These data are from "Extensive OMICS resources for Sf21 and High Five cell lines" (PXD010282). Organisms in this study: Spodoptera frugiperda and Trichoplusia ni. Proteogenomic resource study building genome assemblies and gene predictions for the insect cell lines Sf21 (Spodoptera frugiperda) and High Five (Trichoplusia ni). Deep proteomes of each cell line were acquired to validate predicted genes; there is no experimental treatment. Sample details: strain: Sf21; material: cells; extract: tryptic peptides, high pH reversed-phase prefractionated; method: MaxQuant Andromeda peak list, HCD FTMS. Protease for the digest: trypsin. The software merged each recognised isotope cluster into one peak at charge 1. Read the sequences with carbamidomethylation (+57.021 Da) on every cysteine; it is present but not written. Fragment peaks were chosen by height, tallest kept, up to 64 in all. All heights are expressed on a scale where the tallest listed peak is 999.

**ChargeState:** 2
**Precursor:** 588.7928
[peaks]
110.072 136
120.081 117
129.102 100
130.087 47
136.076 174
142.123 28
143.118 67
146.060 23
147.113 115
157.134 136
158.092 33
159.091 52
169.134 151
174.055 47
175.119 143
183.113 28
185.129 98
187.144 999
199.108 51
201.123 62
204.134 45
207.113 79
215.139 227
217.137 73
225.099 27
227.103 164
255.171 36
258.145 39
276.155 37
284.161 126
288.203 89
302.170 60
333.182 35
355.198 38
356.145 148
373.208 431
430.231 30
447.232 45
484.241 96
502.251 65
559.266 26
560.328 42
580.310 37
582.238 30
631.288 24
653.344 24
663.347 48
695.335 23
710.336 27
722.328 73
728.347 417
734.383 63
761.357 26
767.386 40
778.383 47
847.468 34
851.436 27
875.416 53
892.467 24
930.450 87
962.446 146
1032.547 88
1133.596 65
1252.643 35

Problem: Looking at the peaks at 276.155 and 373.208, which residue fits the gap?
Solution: Measured gap 97.053 versus residue mass 97.053: a match to proline (P).

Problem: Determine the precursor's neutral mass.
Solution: 1175.571 Da, calculated as (m/z − 1.00728) × 2.

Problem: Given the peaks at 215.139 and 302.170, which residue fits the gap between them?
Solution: A difference of 87.031 is observed; it matches serine (S), residue mass 87.032.

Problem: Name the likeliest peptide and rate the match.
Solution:
1. TLSFPEEPEK 0.99

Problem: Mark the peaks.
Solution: y1 at 147.113; y2 at 276.155; y3 at 373.208; y4 at 502.251; y5 at 631.288; y6 at 728.347; y7 at 875.416; y8 at 962.446; b2 at 215.139; b3 at 302.170; y1-H2O at 129.102; y1-NH3 at 130.087; y2-H2O at 258.145; y3-H2O at 355.198; y4-H2O at 484.241; y6-H2O at 710.336; b3-H2O at 284.161; a2 at 187.144; int. LS-H2O at 183.113; int. PE-CO at 199.108; int. LS at 201.123; int. PE at 227.103; int. PEE at 356.145; int. PEEPE at 582.238; imm. F at 120.081